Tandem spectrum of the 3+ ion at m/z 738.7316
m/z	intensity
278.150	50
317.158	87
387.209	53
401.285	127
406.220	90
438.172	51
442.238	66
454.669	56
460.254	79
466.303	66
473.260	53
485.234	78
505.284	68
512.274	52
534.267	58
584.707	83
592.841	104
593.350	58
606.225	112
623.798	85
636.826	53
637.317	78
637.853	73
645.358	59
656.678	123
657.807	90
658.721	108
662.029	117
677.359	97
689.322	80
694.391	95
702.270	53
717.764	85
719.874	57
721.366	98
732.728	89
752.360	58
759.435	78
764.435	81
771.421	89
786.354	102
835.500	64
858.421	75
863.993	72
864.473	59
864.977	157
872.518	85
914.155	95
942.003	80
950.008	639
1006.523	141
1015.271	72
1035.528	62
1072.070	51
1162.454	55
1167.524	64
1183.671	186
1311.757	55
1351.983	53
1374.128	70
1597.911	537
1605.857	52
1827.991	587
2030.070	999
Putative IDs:
1. AIMATEANTKPTNLIEDILR (90%)
Mods: none; Error: +0.2 ppm; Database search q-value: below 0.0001; From protein: HD domain-containing protein (SAMN05444388_12514, A0A1M5W8M0); Residues: 107-126; Measured neutral mass: 2213.173 Da; Order taken from the database: T5-E6, A7-T9, P11-I15, E16-D17, I18-R20
Labelled peaks:
* 387.209 = b(4)+
* 401.285 = y(3)+
* 645.358 = y(5)+
* 677.359 = y(18)+++
* 719.874 = b(14)-H2O++
* 732.728 = p-H2O+++
* 950.008 = y(17)++
* 1006.523 = y(18)-H2O++
* 1072.070 = y(19)++
* 1183.671 = y(10)+
* 1311.757 = y(11)+
* 1597.911 = y(14)+
* 1827.991 = y(16)+
* 2030.070 = y(18)+

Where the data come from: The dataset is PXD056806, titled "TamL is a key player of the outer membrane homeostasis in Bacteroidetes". The sample under study is from Flavobacterium johnsoniae. The sample: medium: CYE medium. Protease used: trypsin. Data acquired on timsTOF Pro.